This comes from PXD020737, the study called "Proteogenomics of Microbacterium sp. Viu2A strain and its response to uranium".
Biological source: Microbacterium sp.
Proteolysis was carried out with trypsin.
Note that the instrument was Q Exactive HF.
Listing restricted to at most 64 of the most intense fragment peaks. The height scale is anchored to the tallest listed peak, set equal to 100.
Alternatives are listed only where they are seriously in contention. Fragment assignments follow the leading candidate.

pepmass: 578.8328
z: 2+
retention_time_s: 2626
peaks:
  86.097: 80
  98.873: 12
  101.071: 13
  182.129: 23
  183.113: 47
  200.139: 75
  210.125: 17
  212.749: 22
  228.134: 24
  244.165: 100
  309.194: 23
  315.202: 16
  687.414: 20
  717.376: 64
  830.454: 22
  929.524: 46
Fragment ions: 86.10 = immonium L/I | 101.07 = a1 | 200.14 = a2 | 210.13 = b2-H2O | 228.13 = b2 | 244.17 = y2 | 309.19 = b3-H2O | 315.20 = y3 | 717.38 = y7 | 830.45 = y8 | 929.52 = y9
Potential peptides:
1) QVVITSDVAPK: almost certain, 99%
Modifications: none; Formula: C51H89N13O17; Precursor mass error: +1.0 ppm; Matched intensity: 80%; Bond coverage: 5 of 10; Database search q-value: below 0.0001; Protein: Chromosomal replication initiator protein DnaA (dnaA, A0ACD4B6B5)